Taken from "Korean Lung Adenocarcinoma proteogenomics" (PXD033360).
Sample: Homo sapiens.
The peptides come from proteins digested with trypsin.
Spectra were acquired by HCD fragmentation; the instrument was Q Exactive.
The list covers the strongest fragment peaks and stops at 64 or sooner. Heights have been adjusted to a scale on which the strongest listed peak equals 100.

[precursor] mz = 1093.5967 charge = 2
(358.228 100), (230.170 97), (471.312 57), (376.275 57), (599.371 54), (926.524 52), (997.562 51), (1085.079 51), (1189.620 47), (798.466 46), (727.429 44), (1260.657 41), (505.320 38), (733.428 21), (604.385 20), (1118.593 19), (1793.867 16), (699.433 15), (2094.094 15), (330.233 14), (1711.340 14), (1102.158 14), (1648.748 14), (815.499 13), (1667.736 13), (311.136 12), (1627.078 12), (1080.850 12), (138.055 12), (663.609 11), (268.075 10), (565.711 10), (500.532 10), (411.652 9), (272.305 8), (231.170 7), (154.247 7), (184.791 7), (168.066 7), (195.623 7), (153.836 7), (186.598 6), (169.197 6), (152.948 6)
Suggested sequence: (tmt)-QLQQAQAAGAEQEVEK(tmt), probability 99%
Mods: a TMT 6/10/11-plex tag on the N-terminus and a TMT 6/10/11-plex tag on K16
Elemental formula: C87[13C]8H158N24[15N]2O32
Calculated mass: 2185.1745 Da
Mass error: +2.0 ppm
Matched intensity: 76%
Cleavages seen: 12 of 15
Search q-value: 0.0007
Protein match: Flap endonuclease 1 (FEN1, P39748)
Organism: Homo sapiens
Measured neutral mass: 2185.179 Da
Order not shown by the fragments: G9-Q12
What each peak is: b1 358.23, intact tag 230.17, b2 471.31, y1 376.28, b3 599.37, b6 926.52, b7 997.56, precursor-NH3++ 1085.08, y9 1189.62, b5 798.47, b4 727.43, y10 1260.66, y2 505.32, y4 733.43, y3 604.39, y8 1118.59, a4 699.43, a1 330.23